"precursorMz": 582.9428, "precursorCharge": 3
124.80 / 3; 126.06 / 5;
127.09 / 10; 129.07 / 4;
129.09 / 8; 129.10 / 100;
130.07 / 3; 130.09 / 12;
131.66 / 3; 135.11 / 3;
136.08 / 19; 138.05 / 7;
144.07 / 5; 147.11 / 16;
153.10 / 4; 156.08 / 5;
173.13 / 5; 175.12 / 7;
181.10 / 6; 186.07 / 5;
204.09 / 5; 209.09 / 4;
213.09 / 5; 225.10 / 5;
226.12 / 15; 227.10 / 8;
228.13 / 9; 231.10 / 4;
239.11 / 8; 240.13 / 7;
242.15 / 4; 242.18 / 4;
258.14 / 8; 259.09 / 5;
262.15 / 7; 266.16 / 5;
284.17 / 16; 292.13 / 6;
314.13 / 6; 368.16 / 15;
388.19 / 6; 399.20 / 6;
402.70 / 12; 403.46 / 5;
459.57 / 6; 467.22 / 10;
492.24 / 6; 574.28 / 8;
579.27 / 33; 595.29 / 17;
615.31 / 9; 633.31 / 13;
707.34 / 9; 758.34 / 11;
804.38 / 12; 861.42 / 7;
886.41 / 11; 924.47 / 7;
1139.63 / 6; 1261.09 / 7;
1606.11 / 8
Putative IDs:
- TEHVQYQPMPHN[Deamidated]HK (prob. 90%)
Formula: C76H111N23O23S
Share of listed intensity explained: 47%
Bonds covered: 11 of 13
Protein: L-glutamate gamma-semialdehyde dehydrogenase (LOC103514504, A0A3Q0J968)
Protein positions: 60-73
Observed mass: 1745.807 Da
Ions assigned:
129.10  y1-H2O
130.09  y1-NH3
136.08  immonium Y
147.11  y1
213.09  b2-H2O
231.10  b2
266.16  y2-H2O
284.17  y2
368.16  b3
399.20  y3
467.22  b4
492.24  b8++
595.29  b5
633.31  y5
758.34  b6
861.42  y7
886.41  b7

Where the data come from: The sample under study is from Diaphorina citri. Proteolytic enzyme: trypsin. Mass spectrometer: Q Exactive.